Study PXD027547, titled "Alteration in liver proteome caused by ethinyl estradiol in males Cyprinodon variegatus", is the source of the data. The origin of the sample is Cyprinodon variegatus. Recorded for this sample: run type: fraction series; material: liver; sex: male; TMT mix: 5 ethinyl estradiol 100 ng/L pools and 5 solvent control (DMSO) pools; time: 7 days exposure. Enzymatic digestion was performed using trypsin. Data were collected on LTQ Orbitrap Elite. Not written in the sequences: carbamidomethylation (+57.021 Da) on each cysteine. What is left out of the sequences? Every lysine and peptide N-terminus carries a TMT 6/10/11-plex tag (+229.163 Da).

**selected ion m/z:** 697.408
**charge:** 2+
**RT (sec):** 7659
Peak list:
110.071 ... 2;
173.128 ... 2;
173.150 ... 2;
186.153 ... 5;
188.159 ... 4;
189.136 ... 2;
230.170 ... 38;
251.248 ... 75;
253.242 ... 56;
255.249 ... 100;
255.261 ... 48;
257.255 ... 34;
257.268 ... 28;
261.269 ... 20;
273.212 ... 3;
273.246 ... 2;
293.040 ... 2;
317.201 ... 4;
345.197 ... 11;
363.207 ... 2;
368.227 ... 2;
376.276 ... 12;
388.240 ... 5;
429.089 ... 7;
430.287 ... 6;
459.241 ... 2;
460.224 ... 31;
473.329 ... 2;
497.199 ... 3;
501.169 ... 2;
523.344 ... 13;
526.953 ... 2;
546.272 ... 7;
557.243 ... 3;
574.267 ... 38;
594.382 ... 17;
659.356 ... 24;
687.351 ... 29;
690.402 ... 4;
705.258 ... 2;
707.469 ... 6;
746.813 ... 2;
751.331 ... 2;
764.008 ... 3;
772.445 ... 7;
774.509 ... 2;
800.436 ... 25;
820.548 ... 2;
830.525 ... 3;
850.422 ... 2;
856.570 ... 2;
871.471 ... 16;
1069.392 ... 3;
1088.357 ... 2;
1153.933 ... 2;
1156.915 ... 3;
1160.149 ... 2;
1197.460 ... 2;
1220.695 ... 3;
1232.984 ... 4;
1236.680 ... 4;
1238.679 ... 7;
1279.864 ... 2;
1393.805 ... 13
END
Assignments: 376.276: y1 +K | 523.344: y2 +F | 594.382: y3 +A | 707.469: y4 +L | 820.548: y5 +L | 345.197: b1 +D | 460.224: b2 +D | 574.267: b3 +N | 687.351: b4 +L | 800.436: b5 +L | 871.471: b6 +A | 557.243: b3-NH3 | 317.201: a1 | 546.272: a3 | 659.356: a4 | 772.445: a5 | 1393.805: parent | 230.170: cleaved tag
Proposed peptide: DDNLLAFK
Match probability: 99%
Mods: only the fixed ones
Formula: C58[13C]8H106N12[15N]2O18
Backbone bonds with an ion: 7 of 7
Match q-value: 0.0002
Measured neutral mass: 1392.801 Da
Order taken from the database: none